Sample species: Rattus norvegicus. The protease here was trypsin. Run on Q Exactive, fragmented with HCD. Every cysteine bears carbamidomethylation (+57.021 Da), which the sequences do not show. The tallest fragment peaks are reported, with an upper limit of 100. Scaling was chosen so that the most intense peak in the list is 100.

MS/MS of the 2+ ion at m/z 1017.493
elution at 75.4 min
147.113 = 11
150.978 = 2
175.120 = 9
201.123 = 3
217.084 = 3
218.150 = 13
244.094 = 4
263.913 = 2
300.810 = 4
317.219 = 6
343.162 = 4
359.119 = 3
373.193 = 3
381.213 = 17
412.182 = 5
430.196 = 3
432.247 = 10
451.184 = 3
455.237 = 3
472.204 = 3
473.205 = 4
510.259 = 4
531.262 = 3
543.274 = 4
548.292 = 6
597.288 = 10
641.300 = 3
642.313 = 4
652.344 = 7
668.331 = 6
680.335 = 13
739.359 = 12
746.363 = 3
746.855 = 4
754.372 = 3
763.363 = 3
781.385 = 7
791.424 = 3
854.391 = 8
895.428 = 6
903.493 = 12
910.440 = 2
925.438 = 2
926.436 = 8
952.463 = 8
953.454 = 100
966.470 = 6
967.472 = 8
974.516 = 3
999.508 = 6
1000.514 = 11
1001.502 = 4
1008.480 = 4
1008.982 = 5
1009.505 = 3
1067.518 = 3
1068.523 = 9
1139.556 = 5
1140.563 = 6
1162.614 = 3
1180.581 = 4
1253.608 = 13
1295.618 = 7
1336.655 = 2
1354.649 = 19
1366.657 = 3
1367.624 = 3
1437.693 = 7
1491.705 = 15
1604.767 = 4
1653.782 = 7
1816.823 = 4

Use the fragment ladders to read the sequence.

The precursor, m/z 1017.493 with charge state 2+, has neutral mass 2032.971 Da.

Start at 19.018 (water plus a proton) and follow the y series from the C-terminus:
y1 147.113: +128.095 = K
y2 218.150: +71.037 = A
y3 381.213: +163.063 = Y
y4 510.259: +129.046 = E
y5 597.288: +87.029 = S
y6 668.331: +71.043 = A
y7 739.359: +71.028 = A
y8 854.391: +115.032 = D
y9 967.472: +113.081 = L/I
y10 1068.523: +101.051 = T
y11 1139.556: +71.033 = A
y12 1253.608: +114.052 = N
y13 1354.649: +101.041 = T
y14 1491.705: +137.056 = H
Remaining mass between the last y ion and MH+: 542.27 = residues not identified by this step

b series, reading in from the N-terminus, initial value a proton (1.007):
b ion 343.162: +342.155 = residues not identified by this step
b ion 430.196: +87.034 = S
b ion 543.274: +113.078 = L/I
b ion 680.335: +137.061 = H
b ion 781.385: +101.050 = T
b ion 895.428: +114.043 = N
b ion 966.470: +71.042 = A
b ion 1067.518: +101.048 = T
b ion 1295.618: +228.100 = a gap that could be D + L/I, or E + V, or M + P, or N + N
b ion 1366.657: +71.039 = A
b ion 1437.693: +71.036 = A
b ion 1653.782: +216.089 = a gap that could be D + T, or E + S
How far from the last b ion to MH+ minus water? 362.19 = residues not identified by this step

What the steps support is [342.155]SLHTNATLDAASEYAK; they leave the rest open. Read L as L or I.

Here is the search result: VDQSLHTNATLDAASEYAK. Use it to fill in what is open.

VDQ accounts for the 342.155 gap (calc. 342.154).
Its calculated mass is 2032.970 Da, and the precursor gives 2032.971.

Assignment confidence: 0.99
Peak identities: y13 1354.649 | y3 381.213 | y14 1491.705 | y2 218.150 | y12 1253.608 | b6 680.335 | y7 739.359 | y1 147.113 | y5 597.288 | y10 1068.523 | y9 967.472 | y8 854.391 | b12 1295.618 | b14 1437.693 | a6 652.344 | b7 781.385 | b16 1653.782 | b9 966.470 | b8 895.428 | y6 668.331 | y11 isotope 1140.563 | p-NH3++ 1008.982 | y11 1139.556 | b4-H2O 412.182 | y15 1604.767 | b3 343.162 | internal DQ 244.094 | y4 510.259 | b11 1180.581 | b17 1816.823 | b5 543.274 | p-H2O++ 1008.480 | y14++ 746.363 | b4 430.196 | b7-H2O 763.363 | y2-NH3 201.123 | b10 1067.518 | b13 1366.657 | internal ASEY 451.184 | internal SE 217.084 | y13-H2O 1336.655 | y17++ 910.440